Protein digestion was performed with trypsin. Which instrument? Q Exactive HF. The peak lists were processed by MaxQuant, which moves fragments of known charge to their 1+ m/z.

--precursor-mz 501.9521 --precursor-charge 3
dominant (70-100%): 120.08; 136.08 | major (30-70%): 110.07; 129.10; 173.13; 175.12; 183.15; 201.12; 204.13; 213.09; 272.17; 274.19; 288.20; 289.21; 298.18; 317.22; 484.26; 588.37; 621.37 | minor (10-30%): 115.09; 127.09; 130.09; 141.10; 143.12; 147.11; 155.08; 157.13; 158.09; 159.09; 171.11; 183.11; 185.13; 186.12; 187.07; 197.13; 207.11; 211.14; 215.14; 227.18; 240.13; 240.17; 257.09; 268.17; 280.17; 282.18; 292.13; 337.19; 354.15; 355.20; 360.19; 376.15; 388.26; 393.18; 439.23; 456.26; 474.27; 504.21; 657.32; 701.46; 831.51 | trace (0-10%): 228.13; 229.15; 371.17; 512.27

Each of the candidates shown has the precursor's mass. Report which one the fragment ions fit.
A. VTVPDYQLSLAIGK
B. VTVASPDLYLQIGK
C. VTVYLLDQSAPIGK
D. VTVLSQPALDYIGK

A, peptide VTVPDYQLSLAIGK. Matched b and y ions: 8 for A, 4 for B, 4 for C and 4 for D.

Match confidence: confident, 99%
Ions assigned: 147.11 y1; 204.13 y2; 317.22 y3; 388.26 y4; 588.37 y6; 701.46 y7; 201.12 b2; 512.27 b5; 129.10 y1-H2O; 130.09 y1-NH3; 186.12 y2-H2O; 183.11 b2-H2O; 282.18 b3-H2O; 657.32 b6-H2O; 173.13 a2; 280.17 int. TVP-H2O; 298.18 int. TVP; 376.15 int. PDY; 504.21 int. PDYQ; 136.08 Imm-Y